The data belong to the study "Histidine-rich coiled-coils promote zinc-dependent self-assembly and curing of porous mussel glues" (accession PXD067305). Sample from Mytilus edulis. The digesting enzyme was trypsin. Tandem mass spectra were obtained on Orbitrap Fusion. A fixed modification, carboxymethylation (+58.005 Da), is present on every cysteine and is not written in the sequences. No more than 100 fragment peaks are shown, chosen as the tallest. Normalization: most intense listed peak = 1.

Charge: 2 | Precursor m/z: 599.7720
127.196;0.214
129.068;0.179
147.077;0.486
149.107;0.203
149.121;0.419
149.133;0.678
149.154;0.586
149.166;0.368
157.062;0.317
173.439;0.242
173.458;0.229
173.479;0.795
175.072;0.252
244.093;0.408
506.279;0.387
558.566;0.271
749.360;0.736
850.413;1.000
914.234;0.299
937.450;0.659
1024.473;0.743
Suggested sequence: SSSSTNEMTVR
Reliability: 0.99
Calculated monoisotopic mass: 1197.5296 Da | Precursor mass error: -0.1 ppm | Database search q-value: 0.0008
Labelled peaks:
* 850.413 = y7
* 1024.473 = y9
* 749.360 = y6
* 937.450 = y8
* 147.077 = a2
* 244.093 = b3-H2O
* 506.279 = y4
* 157.062 = b2-H2O
* 175.072 = b2